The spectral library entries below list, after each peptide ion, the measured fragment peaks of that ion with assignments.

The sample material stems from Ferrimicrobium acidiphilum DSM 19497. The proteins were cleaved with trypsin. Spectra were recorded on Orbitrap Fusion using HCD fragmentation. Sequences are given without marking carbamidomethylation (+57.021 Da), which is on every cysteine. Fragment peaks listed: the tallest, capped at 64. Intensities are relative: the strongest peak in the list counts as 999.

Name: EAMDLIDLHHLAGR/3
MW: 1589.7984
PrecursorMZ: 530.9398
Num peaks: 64
155.081 80
173.091 137 a2
173.382 48
173.401 102
175.119 23 y1
183.076 100 b2-18
201.086 141 b2
201.123 57 int DL-28
229.117 45 int DL
232.140 30 y2
247.074 125 int MD
249.122 66
251.149 36 int LH
277.118 178
277.163 48 y5^2
303.177 101 y3
314.116 176 b3-18
342.201 38 int DLI
345.693 212 y6^2
360.157 49 int MDL
366.175 48 int DLH
383.137 98
393.229 34
401.149 45
402.235 242 y7^2
412.255 53
416.261 130 y4
420.568 25 y11^3
429.143 367 b4-18
429.207 28
457.228 43 int DLID
459.748 618 y8^2
464.248 86 y12^3
464.743 23
479.261 27 int IDLH
507.286 49 y9-18^2
514.235 34
516.200 23
516.290 868 y9^2
518.933 28
521.283 43
524.936 65 p-18^3
525.271 77 p-18^3+i
542.228 67 b5-18
553.320 420 y5
572.833 637 y10^2
621.339 81 y11-18^2
630.347 999 y11^2
630.730 29
672.371 379
686.863 27 y12-18^2
687.364 39 y12-18^2+i
690.377 218 y6
695.866 447 y12^2
707.378 38
720.368 26
729.408 23
731.385 68 y13^2
731.883 75 y13^2+i
785.453 120
803.462 86 y7
914.502 29
918.488 195 y8
1031.571 64 y9
Confidence in the match: very high, 99%

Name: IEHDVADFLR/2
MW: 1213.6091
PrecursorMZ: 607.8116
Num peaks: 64
129.102 25
132.353 12
135.772 14
158.092 19 y1-17
173.404 54
175.118 75 y1
179.706 14
181.061 19
183.114 15
185.164 38
215.138 67 a2
217.081 52
228.135 16
229.117 33
243.134 29 b2
245.076 26
249.099 22 int EH-18
253.093 91 int HD
262.151 40
267.110 44 int EH
269.413 16
295.105 27
300.156 43
361.217 54
362.183 21 b3-18
364.126 19 int EHD-18
380.193 90 b3
382.139 28 int EHD
399.222 20
435.271 155 y3
474.300 41
477.742 33 y8-18^2
486.749 999 y8^2
495.220 95 b4
534.240 18
538.225 46
542.265 132 y9-18^2
550.300 66 y4
551.272 156 y9^2
566.287 18
589.330 55
589.805 23
590.313 26
590.789 22
594.287 41 b5
598.809 39 p-18^2
621.335 197 y5
623.851 19
624.862 16
655.390 60
656.392 60
687.366 19
720.404 278 y6
780.355 28 b7
787.429 27
788.444 45
788.932 21
835.431 550 y7
887.477 19
927.410 26 b8
947.546 34
972.490 247 y8
1003.501 97
1101.535 40 y9
Confidence in the match: very high, 99%

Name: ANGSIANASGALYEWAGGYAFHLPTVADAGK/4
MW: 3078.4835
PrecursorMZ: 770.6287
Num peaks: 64
159.092 313 immonium W
186.088 39 b2
204.135 45 y2
265.119 37 int YE-28
275.172 99 y3
293.114 94 int YE
298.119 32
390.199 47 y4
425.216 35 b5-18
443.227 34 b5
461.237 57 y5
496.249 31 b6-18
514.264 63 b6
578.310 29 y11^2
581.957 39
582.292 49
611.284 33 b7-17
613.832 48 y12^2
628.307 34 b7
633.281 41
682.321 39 b8-17
695.362 43 y13^2
699.344 48 b8
723.875 133 y14^2
746.366 99
752.386 999 y15^2
758.406 424 y8
787.905 725 y16^2
817.401 47
825.395 36 b10-18
826.380 38
843.401 68 b10
871.492 158 y9
872.479 65
872.935 30
878.411 35
879.403 47
880.396 45
880.944 684 y17^2
896.426 82 b11-18
897.414 129 b11-17
914.435 203 b11
936.461 98 y18-18^2
945.465 370 y18^2
992.477 55
1003.479 53
1008.549 170 y10
1009.523 164
1010.502 159 b12-17
1026.996 337 y19^2
1027.507 628 y19^2+i
1083.536 74 y20^2
1147.567 40 y22^2
1155.609 93 y11
1173.560 49 b13-17
1190.579 58 b13
1191.586 88
1226.647 66 y12
1284.603 30
1300.630 45
1301.621 88 b14-18
1302.607 102 b14-17
1319.623 223 b14
1503.758 34 y15
Confidence in the match: very high, 99%

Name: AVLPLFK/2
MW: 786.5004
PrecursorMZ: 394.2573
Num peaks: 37
86.096 263 immonium L/I
92.014 10
119.947 15
120.080 16 immonium F
122.447 14
129.102 61 y1-18
130.085 18 y1-17
133.557 16
143.118 999 a2
147.112 77 y1
169.496 18
171.112 509 b2
173.408 43
181.944 19
183.149 100 int LP-28
185.164 31
211.144 260 int LP
215.918 21
241.740 20
252.663 136 y4^2
276.171 56 y2-18
284.197 26 b3
294.181 461 y2
306.216 45
309.205 63 y5^2
324.228 84 int LPL
324.931 20
358.213 134 int PLF
366.504 23
407.266 113 y3
443.303 77
471.295 70 int LPLF
489.307 33
504.319 886 y4
599.392 128
617.403 830 y5
716.471 38 y6
Confidence in the match: very high, 99%